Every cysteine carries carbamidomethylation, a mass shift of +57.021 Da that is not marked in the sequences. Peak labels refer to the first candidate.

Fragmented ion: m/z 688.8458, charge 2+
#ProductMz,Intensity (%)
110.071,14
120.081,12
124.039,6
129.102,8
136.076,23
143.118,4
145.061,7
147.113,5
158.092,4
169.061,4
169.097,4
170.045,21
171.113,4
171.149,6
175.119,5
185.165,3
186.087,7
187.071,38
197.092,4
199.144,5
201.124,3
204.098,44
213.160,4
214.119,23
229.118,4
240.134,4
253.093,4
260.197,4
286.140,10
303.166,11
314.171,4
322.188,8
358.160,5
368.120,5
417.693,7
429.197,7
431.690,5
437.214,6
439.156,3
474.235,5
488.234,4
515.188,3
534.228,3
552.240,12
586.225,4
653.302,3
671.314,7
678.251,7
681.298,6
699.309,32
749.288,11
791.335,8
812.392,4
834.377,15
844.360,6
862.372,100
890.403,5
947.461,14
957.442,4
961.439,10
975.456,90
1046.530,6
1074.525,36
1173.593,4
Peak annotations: y2 +NA 204.098, y3 +V 303.166, b3 +LAH 322.188, b4 +D 437.214, b5 +D 552.240, b6 +F 699.309, b7 +Y 862.372, b7^2 431.690, b8 +L 975.456, b8^2 488.234, b9 +V 1074.525, b10 +V 1173.593, y2-H2O 186.087, y2-NH3 187.071, y3-NH3 286.140, b5-H2O 534.228, b6-H2O 681.298, b7-H2O 844.360, b8-H2O 957.442, a6 671.314, a7 834.377, a8 947.461, a9 1046.530, int(VV-CO) 171.149, int(LV-CO) 185.165, int(VV) 199.144, int(LV) 213.160, int(VN) 214.119, int(HD) 253.093, int(HDD) 368.120, int(AHDD) 439.156, int(HDDF) 515.188, imm(H) 110.071, imm(F) 120.081, imm(Y) 136.076
Candidate: LAHDDFYLVVNA
Match confidence: almost certain
PTMs: none
Elemental formula: C64H93N15O19
Error: -0.1 ppm
Explained intensity: 77%
Bond coverage: 8 of 11
Measured neutral mass: 1375.677 Da
Order taken from the database: L1-H3, N11-A12

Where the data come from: Digestion protease: trypsin. Instrument used: Orbitrap Exploris 480. Fragmentation used: HCD.